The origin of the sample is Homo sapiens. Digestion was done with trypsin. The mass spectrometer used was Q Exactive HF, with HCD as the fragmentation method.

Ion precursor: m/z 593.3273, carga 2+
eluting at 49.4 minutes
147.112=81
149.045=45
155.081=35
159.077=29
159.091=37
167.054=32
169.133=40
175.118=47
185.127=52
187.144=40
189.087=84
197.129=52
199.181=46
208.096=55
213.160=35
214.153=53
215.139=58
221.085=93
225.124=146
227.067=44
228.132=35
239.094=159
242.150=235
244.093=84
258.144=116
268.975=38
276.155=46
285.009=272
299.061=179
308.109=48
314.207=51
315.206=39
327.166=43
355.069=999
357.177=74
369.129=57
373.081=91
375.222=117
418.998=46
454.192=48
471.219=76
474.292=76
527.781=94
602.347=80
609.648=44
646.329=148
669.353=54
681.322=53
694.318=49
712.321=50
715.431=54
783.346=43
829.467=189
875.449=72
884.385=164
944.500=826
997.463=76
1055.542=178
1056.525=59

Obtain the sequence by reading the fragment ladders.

The 2+ precursor ion, m/z 593.3273, has neutral mass 1184.640 Da.

Beginning at water plus a proton (19.018), read the y ions from the C-terminus:
y1 147.112: +128.094 = K
y2 276.155: +129.043 = E
y3 375.222: +99.067 = V
y4 474.292: +99.070 = V
y5 602.347: +128.055 = Q
y6 715.431: +113.084 = L/I
y(n) 829.467: +114.036 = perhaps N, or G + G
y(n) 944.500: +115.033 = D
From the end of the y ladder to the whole peptide (MH+): 241.15 = a gap (could be L/I + Q, in either order)

b series, read from the N-terminus, beginning at a proton (1.007):
b2 242.150: +241.143 = a gap (could be L/I + Q, in either order)
b3 357.177: +115.027 = D
b(n) 471.219: +114.042 = perhaps N, or G + G

Reading, N- to C-terminus: <241.143>D<114.042>LQVVEK (unresolved stretches are given as masses). Read L as L or I.

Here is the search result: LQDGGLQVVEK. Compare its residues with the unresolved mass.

Gap 241.143 -> LQ (241.143)
Gap 114.042 -> GG (114.043)
Peptide mass: 1184.640 Da (calculated).

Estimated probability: 0.99
Annotation: 147.112 [y1], 276.155 [y2], 375.222 [y3], 474.292 [y4], 602.347 [y5], 715.431 [y6], 829.467 [y8], 944.500 [y9], 242.150 [b2], 357.177 [b3], 471.219 [b5], 258.144 [y2-H2O], 1055.542 [y10-NH3], 527.781 [y10-H2O 2+], 225.124 [b2-NH3], 454.192 [b5-NH3], 214.153 [a2], 228.132 [internal GGL]